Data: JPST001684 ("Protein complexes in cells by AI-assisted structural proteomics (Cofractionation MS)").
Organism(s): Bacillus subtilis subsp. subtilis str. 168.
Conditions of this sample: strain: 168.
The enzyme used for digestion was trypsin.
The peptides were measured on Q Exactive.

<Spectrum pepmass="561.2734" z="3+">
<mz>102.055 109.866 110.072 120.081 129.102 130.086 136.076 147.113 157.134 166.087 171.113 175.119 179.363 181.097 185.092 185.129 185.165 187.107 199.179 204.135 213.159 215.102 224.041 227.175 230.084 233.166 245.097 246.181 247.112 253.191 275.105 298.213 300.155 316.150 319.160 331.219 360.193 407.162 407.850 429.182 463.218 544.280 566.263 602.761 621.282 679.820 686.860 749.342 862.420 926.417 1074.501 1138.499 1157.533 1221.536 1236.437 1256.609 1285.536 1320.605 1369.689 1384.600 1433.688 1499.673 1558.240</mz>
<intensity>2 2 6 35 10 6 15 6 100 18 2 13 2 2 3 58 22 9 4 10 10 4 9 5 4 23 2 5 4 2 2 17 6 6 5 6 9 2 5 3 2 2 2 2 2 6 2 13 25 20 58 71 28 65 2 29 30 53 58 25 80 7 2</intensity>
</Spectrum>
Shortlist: {"AILVM[Oxidation]PDTM[Oxidation]SMERR": "toss-up, 50%", "AILVM[Oxidation]PDTMSM[Oxidation]ERR": "toss-up, 45%"}
The site of the modification is ambiguous.
Protein: Cysteine synthase (cysK, P37887); Position in protein: 91-104; Organism: Bacillus subtilis
Identified fragments (top candidate): imm E = 102.055; a2 = 157.134; y1 = 175.119; b2 = 185.129; b3 = 298.213; y2 = 331.219; LVM[Oxidation] internal = 360.193; y12^2+ = 749.342; y7-CH4SO = 862.420; y7 = 926.417; y9-CH4SO = 1074.501; y9 = 1138.499; y10-CH4SO = 1221.536; y10 = 1285.536; y11-CH4SO = 1320.605; y11 = 1384.600; y12-CH4SO = 1433.688